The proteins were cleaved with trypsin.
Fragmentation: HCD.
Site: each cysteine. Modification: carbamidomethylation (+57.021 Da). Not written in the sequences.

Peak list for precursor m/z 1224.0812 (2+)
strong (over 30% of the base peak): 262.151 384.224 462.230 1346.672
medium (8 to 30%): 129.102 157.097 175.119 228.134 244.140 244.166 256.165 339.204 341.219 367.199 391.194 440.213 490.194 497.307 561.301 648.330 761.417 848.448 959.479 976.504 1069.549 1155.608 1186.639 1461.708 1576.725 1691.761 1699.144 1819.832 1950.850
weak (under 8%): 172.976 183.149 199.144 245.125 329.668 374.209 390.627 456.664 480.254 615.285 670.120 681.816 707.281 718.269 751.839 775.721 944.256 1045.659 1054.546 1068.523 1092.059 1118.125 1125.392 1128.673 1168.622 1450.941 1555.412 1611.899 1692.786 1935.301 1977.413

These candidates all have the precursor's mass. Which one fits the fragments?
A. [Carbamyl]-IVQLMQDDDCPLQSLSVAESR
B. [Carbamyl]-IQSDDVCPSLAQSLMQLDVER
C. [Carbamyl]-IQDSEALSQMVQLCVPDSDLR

A. Per candidate, the matched b and y ions number 19 for A, 2 for B and 2 for C.

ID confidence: 0.99
Annotation: 262.151 (y_2), 384.224 (b_3), 462.230 (y_4), 1346.672 (y_12), 1186.639 (y_11), 497.307 (b_4), 648.330 (y_6), 256.165 (b_2), 228.134 (int. VQ), 391.194 (y_3), 1691.761 (y_15), 848.448 (y_8), 341.219 (int. VQL), 175.119 (y_1), 1576.725 (y_14), 1950.850 (y_17), 1461.708 (y_13), 157.097 (b_1), 976.504 (y_9), 561.301 (y_5), 244.140 (y_2-H2O), 761.417 (y_7), 367.199 (b_3-NH3), 959.479 (y_9-NH3), 129.102 (a_1), 339.204 (int. PLQ), 1168.622 (y_11-H2O), 245.125 (y_2-NH3)